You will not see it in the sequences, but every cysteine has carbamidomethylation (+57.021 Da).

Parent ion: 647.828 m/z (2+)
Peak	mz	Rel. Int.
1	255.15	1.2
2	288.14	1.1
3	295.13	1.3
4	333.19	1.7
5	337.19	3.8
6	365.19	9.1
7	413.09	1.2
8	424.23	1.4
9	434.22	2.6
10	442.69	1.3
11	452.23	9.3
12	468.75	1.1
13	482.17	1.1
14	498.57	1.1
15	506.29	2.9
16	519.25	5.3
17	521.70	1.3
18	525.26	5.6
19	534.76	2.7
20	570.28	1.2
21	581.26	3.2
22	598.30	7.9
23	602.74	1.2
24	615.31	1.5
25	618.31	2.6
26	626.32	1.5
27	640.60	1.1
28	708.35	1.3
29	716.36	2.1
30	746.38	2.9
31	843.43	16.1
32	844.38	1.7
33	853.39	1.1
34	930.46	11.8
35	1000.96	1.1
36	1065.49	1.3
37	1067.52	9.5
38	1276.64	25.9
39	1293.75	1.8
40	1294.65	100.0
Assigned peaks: 333.19 (y3); 365.19 (b4); 424.23 (a5); 434.22 (b5-H2O); 452.23 (b5); 519.25 (y5); 525.26 (b11++); 598.30 (y12++); 618.31 (y6); 746.38 (y7); 843.43 (y8); 930.46 (y9); 1067.52 (y10); 1294.65 (precursor)
Likeliest peptide: VGAHSPQVGESAR
Chance of being right: 0.99
Next best: none
Calculated mass: 1293.6426 Da; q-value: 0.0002; Source protein: Bifunctional protein GlmU (glmU, B8GYT1); Measured neutral mass: 1293.641 Da; Peptide ends: one end was not made by the enzyme; Stretches of unproven order: G2-A3, G9-E10, A12-R13

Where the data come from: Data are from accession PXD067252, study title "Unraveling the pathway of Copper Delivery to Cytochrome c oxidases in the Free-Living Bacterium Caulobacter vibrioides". The biological source of the sample is Caulobacter vibrioides NA1000. Sample details: strain: NA1000; material: whole cells. Proteins were proteolysed with trypsin. The spectra were recorded on timsTOF Pro.